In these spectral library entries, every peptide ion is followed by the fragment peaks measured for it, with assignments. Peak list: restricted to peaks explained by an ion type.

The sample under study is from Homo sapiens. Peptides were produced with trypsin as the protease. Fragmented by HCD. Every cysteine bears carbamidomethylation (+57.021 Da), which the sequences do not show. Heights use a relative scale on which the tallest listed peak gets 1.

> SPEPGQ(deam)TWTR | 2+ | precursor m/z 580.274
m/z = 102.0555 rel_int = 0.174 id = E immonium
m/z = 155.0817 rel_int = 0.025 id = int PG
m/z = 157.0973 rel_int = 0.313 id = a2
m/z = 167.0817 rel_int = 0.022 id = b2-H2O
m/z = 175.1192 rel_int = 0.056 id = y1
m/z = 185.0923 rel_int = 0.390 id = b2
m/z = 187.0715 rel_int = 0.038 id = int GQ(deam)
m/z = 199.1080 rel_int = 0.086 id = int PE-CO
m/z = 209.0927 rel_int = 0.042 id = int PE-H2O
m/z = 227.1028 rel_int = 0.141 id = int PE
m/z = 259.1427 rel_int = 0.015 id = y2-NH3
m/z = 276.1687 rel_int = 0.034 id = y2
m/z = 284.1246 rel_int = 0.022 id = int EPG
m/z = 286.1398 rel_int = 0.038 id = a3
m/z = 296.1240 rel_int = 0.080 id = b3-H2O
m/z = 314.1345 rel_int = 0.196 id = b3
m/z = 423.7091 rel_int = 0.227 id = y7²⁺
m/z = 462.2467 rel_int = 0.044 id = y3
m/z = 527.7516 rel_int = 0.017 id = y9-H2O²⁺
m/z = 536.7571 rel_int = 0.023 id = y9²⁺
m/z = 563.2947 rel_int = 0.111 id = y4
m/z = 692.3358 rel_int = 0.021 id = y5
m/z = 731.3466 rel_int = 0.016 id = y6-H2O
m/z = 749.3587 rel_int = 0.133 id = y6
m/z = 828.3981 rel_int = 0.016 id = y7-H2O
m/z = 829.3866 rel_int = 0.022 id = y7-NH3
m/z = 846.4113 rel_int = 1.000 id = y7
m/z = 957.4428 rel_int = 0.055 id = y8-H2O
m/z = 975.4545 rel_int = 0.162 id = y8
Match confidence: 0.99

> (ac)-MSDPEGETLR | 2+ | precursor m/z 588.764
m/z = 146.0636 rel_int = 0.241 id = a1
m/z = 174.0585 rel_int = 0.406 id = b1
m/z = 175.0718 rel_int = 0.024 id = int SD-CO
m/z = 175.1191 rel_int = 0.072 id = y1
m/z = 185.0560 rel_int = 0.013 id = int SD-H2O
m/z = 185.0919 rel_int = 0.014 id = int DP-CO
m/z = 199.1079 rel_int = 0.071 id = int PE-CO
m/z = 203.0663 rel_int = 0.082 id = int SD
m/z = 213.0869 rel_int = 0.013 id = int DP
m/z = 227.1027 rel_int = 0.127 id = int PE
m/z = 243.0801 rel_int = 0.051 id = b2-H2O
m/z = 261.0903 rel_int = 0.043 id = b2
m/z = 284.1236 rel_int = 0.026 id = int PEG
m/z = 288.2033 rel_int = 0.034 id = y2
m/z = 342.1296 rel_int = 0.015 id = int DPE
m/z = 358.1070 rel_int = 0.166 id = b3-H2O
m/z = 376.1166 rel_int = 0.015 id = b3
m/z = 389.2507 rel_int = 0.144 id = y3
m/z = 392.2032 rel_int = 0.026 id = y7-H2O²⁺
m/z = 401.2090 rel_int = 0.567 id = y7²⁺
m/z = 413.1670 rel_int = 0.032 id = int PEGE
m/z = 429.1616 rel_int = 0.015 id = int SDPE
m/z = 458.7219 rel_int = 0.022 id = y8²⁺
m/z = 473.1694 rel_int = 0.016 id = b4
m/z = 518.2943 rel_int = 0.034 id = y4
m/z = 575.3153 rel_int = 0.381 id = y5
m/z = 579.7548 rel_int = 0.016 id = prec-H2O²⁺
m/z = 686.3482 rel_int = 0.029 id = y6-H2O
m/z = 704.3577 rel_int = 0.167 id = y6
m/z = 783.4010 rel_int = 0.034 id = y7-H2O
m/z = 801.4104 rel_int = 1.000 id = y7
m/z = 916.4390 rel_int = 0.056 id = y8
m/z = 985.4576 rel_int = 0.010 id = y9-H2O
m/z = 1003.4692 rel_int = 0.094 id = y9
Match confidence: 0.99

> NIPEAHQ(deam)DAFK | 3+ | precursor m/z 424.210
m/z = 110.0717 rel_int = 0.055 id = H immonium
m/z = 120.0811 rel_int = 0.119 id = F immonium
m/z = 129.1024 rel_int = 0.170 id = y1-H2O
m/z = 130.0865 rel_int = 0.096 id = y1-NH3
m/z = 147.1128 rel_int = 0.161 id = y1
m/z = 183.1128 rel_int = 0.182 id = y3²⁺
m/z = 199.1078 rel_int = 0.151 id = int PE-CO
m/z = 200.1394 rel_int = 1.000 id = a2
m/z = 209.1038 rel_int = 0.021 id = int AH
m/z = 227.1026 rel_int = 0.224 id = int PE
m/z = 228.1346 rel_int = 0.116 id = b2
m/z = 294.1814 rel_int = 0.042 id = y2
m/z = 298.1396 rel_int = 0.064 id = int PEA
m/z = 365.2188 rel_int = 0.131 id = y3
m/z = 373.6768 rel_int = 0.014 id = y6²⁺
m/z = 435.1964 rel_int = 0.041 id = int PEAH
m/z = 453.1709 rel_int = 0.011 id = int AHQ(deam)D
m/z = 464.7107 rel_int = 0.012 id = y8-H2O²⁺
m/z = 480.2501 rel_int = 0.072 id = y4
m/z = 522.2434 rel_int = 0.151 id = y9²⁺
m/z = 609.2905 rel_int = 0.064 id = y5
m/z = 679.2703 rel_int = 0.080 id = int PEAHQ(deam)D
m/z = 746.3495 rel_int = 0.090 id = y6
m/z = 817.3835 rel_int = 0.212 id = y7
m/z = 928.4103 rel_int = 0.012 id = y8-H2O
m/z = 946.4313 rel_int = 0.068 id = y8
Match confidence: 0.90